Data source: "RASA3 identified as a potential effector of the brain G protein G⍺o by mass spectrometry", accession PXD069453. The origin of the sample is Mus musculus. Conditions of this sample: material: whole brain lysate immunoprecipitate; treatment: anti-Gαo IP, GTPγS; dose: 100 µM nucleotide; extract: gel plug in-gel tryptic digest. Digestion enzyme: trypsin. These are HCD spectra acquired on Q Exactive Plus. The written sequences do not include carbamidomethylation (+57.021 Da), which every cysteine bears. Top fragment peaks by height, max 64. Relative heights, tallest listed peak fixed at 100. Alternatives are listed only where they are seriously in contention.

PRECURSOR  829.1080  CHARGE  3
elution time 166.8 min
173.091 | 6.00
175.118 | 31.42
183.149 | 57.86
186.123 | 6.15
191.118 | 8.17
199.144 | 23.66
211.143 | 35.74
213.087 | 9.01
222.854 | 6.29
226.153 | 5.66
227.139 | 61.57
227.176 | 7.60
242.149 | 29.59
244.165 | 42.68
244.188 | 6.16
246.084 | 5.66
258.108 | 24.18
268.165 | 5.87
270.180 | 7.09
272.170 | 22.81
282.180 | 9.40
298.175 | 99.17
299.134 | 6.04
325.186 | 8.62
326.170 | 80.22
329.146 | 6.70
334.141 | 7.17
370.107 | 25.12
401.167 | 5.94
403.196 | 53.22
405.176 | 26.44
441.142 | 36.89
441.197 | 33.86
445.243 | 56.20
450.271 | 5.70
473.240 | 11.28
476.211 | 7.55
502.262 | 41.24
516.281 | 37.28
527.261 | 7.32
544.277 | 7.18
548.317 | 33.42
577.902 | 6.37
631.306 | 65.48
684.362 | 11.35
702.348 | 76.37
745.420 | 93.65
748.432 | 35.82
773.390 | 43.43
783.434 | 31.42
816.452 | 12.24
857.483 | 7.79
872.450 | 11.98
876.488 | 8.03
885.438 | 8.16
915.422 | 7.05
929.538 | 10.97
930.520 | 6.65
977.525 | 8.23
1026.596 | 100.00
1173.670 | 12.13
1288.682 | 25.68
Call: [+42.0106]-IAAFADAAVDPIDFPLAPAYAVPK
Estimated confidence: 90%
Theoretical neutral mass: 2484.2941 Da | Backbone bonds with an ion: 15 of 23 | Species: Mus musculus
Identified fragments: 1026.596 is y10, 298.175 is b3, 745.420 is y7, 326.170 is internal-DPI, 702.348 is b7, 631.306 is b6, 227.139 is b2, 183.149 is internal-PI-CO, 445.243 is b4, 403.196 is internal-APAY, 773.390 is b8, 244.165 is y2, 502.262 is internal-PAYAV, 516.281 is b5, 211.143 is internal-PI, 441.197 is internal-DPID, 242.149 is internal-AAV, 405.176 is internal-AFAD, 1288.682 is y12, 258.108 is internal-ADA, 199.144 is a2, 816.452 is y8, 1173.670 is y11, 872.450 is b9, 473.240 is internal-PIDF, 929.538 is y9, 282.180 is internal-PLA, 213.087 is internal-DP, 334.141 is internal-FAD, 270.180 is a3, 329.146 is internal-ADAA, 268.165 is internal-AVP, 450.271 is internal-PLAPA, 226.153 is y2-H2O